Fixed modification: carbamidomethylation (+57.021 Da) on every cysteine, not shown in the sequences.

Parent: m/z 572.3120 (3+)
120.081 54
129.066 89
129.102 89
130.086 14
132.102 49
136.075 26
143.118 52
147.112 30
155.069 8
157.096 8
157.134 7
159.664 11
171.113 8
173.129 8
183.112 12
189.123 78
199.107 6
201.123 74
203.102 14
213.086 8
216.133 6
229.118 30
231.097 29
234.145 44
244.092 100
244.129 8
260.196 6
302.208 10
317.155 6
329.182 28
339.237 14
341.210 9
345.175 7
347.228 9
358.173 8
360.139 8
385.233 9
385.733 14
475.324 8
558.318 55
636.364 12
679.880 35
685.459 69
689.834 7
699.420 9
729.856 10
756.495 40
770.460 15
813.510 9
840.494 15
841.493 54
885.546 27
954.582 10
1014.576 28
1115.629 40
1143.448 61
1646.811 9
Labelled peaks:
| m/z | ion |
|---|---|
| 147.11 | y1 +K |
| 234.15 | y2 +S |
| 347.23 | y3 +L |
| 475.32 | y4 +K |
| 685.46 | y6 +PL |
| 756.50 | y7 +A |
| 885.55 | y8 +E |
| 1014.58 | y9 +E |
| 1115.63 | y10 +T |
| 558.32 | y10++ |
| 636.36 | y12++ +GV |
| 679.88 | y13++ +S |
| 129.07 | b2 +GA |
| 244.09 | b3 +D |
| 129.10 | y1-H2O |
| 130.09 | y1-NH3 |
| 216.13 | y2-H2O |
| 157.10 | GV internal |
| 173.13 | LS-CO internal |
| 183.11 | LS-H2O internal |
| 201.12 | LS internal |
| 203.10 | TE-CO internal |
| 213.09 | TE-H2O internal |
| 229.12 | DL internal |
| 231.10 | TE internal |
| 244.13 | SGV internal |
| 339.24 | PLK internal |
| 345.18 | SGVT internal |
| 360.14 | TEE internal |
Best candidate: GADLSGVTEEAPLKLSK
Confidence in the match: almost certain
Other contenders: none in contention
Molecular formula: C74H127N19O27
Theoretical neutral mass: 1713.9149 Da
Precursor mass error: -0.4 ppm
Matched intensity: 61%
Cleavages seen: 13 of 16
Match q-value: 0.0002
Species: Homo sapiens
Cleavage: one end was not made by the enzyme

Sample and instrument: Organism of origin: Homo sapiens. The sample: material: cerebrospinal fluid. Digestion protease: trypsin. Data were collected on Q Exactive. These are deconvoluted peaks, so an ion of higher charge, the precursor included, can appear at its 1+ m/z.